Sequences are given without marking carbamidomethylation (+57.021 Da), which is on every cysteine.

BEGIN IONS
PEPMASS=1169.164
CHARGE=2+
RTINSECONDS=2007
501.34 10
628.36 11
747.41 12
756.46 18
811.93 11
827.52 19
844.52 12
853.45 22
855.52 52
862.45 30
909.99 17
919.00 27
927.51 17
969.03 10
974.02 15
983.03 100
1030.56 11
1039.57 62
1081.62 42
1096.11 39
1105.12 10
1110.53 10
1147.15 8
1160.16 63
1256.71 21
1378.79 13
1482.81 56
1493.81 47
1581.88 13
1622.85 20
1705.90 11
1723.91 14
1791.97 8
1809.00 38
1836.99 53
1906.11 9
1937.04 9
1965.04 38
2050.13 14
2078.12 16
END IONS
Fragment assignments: 501.34: y(4), 628.36: b(5), 747.41: b(13)(2+), 756.46: b(6), 811.93: b(14)(2+), 827.52: a(7), 844.52: y(7), 853.45: b(15)-H2O(2+), 855.52: b(7), 862.45: b(15)(2+), 909.99: b(16)-H2O(2+), 919.00: b(16)(2+), 974.02: b(17)-H2O(2+), 983.03: b(17)(2+), 1030.56: b(18)-H2O(2+), 1039.57: b(18)(2+), 1081.62: b(9), 1096.11: b(19)(2+), 1160.16: parent-H2O(2+), 1256.71: y(11), 1378.79: b(12), 1482.81: y(13), 1493.81: b(13), 1581.88: y(14), 1622.85: b(14), 1705.90: b(15)-H2O, 1723.91: b(15), 1809.00: a(16), 1836.99: b(16), 1906.11: y(17), 1937.04: a(17), 1965.04: b(17), 2050.13: a(18), 2078.12: b(18)
First choice: RFQPVKVPEPTVDETIQILK (prob. 0.99)
Bonds covered: 13 of 19 | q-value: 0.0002 | Taxon: Arabidopsis thaliana | Order not fixed by the main ion series: R1-Q3, P4-V5, P8-E9, P10-V12

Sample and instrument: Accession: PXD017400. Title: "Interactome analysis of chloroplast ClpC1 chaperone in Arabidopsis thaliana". Species: Arabidopsis thaliana. Sample conditions: material: rosette leaf, StrepTactin affinity eluate. The protease here was trypsin. The data come from Q Exactive.